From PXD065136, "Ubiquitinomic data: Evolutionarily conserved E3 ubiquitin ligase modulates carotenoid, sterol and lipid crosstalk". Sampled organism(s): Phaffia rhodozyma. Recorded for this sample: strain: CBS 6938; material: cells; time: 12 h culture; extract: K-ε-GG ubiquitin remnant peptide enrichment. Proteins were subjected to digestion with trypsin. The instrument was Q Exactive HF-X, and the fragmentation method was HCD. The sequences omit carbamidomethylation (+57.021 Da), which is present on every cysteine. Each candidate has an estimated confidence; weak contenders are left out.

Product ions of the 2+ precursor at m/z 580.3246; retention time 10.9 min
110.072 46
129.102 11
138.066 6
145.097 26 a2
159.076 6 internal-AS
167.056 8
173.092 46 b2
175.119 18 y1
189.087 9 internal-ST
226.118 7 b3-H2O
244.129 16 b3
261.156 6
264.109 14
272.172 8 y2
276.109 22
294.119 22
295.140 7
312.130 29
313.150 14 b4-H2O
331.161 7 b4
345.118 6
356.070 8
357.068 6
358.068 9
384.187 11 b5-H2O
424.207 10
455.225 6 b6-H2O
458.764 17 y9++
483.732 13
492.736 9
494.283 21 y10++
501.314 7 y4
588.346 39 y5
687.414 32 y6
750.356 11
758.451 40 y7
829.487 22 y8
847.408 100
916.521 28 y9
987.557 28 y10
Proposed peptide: TAASAAVSTKPR
Confidence in the match: secure
Runners-up: nothing close
Theoretical neutral mass: 1158.6357 Da | Error: -0.9 ppm | Share of listed intensity explained: 54% | Bond coverage: 9 of 11 | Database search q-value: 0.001 | Source protein: Phosphotransferase (A0A0F7SGR4) | Location: 4-15 | Termini: one end was not made by the enzyme | Residues the ladder does not order: T1-A2, T9-K10